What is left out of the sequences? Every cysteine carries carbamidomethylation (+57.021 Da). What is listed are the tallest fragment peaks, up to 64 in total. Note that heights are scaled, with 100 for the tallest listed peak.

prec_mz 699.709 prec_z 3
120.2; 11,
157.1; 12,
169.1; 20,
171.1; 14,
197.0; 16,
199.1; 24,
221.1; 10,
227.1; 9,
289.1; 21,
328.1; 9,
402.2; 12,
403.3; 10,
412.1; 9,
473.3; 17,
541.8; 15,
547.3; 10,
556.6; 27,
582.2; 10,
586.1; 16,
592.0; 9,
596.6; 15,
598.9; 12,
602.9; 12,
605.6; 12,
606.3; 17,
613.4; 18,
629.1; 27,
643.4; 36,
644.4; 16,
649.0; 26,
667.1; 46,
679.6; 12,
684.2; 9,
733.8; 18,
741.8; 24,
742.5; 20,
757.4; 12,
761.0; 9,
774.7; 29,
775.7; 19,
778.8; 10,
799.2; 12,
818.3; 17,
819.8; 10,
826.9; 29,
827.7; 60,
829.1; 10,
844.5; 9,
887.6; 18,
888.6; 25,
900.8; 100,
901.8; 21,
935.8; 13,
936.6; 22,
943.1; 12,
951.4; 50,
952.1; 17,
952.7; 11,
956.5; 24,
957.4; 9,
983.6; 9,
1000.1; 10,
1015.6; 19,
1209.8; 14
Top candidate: VPTFGICLGHQLMGLALGGR
Confidence: high
Molecular formula: C93H153N27O24S2
Calculated monoisotopic mass: 2096.1023 Da
Cleavages seen: 12 of 19
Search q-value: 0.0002
Fragment annotation: {"immonium F": 120.2, "b(2)": 197.0, "y(3)": 289.1, "y(4)": 402.2, "y(5)": 473.3, "b(10)++": 541.8, "y(12)++": 605.6, "y(7)": 643.4, "y(7) 13C": 644.4, "y(19)+++": 667.1, "y(14)++": 741.8, "b(7)-H2O or y(8)-NH3": 757.4, "y(8)": 774.7, "y(9)": 887.6, "b(8)": 888.6, "y(17)++": 900.8, "y(18)++": 951.4, "y(10)": 1015.6, "y(12)": 1209.8}

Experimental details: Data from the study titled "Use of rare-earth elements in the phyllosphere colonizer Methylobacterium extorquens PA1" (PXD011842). Sample source (organism): Methylorubrum extorquens PA1. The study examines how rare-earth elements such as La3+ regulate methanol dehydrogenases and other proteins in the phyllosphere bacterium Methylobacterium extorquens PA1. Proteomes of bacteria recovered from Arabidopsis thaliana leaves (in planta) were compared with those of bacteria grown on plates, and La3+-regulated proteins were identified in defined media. Sample conditions: strain: PA1; material: bacterial cells. Digestion was done with trypsin. Instrument used: Orbitrap Fusion. Fragmentation used: HCD. The fragment scans are low resolution (about ±0.5 m/z).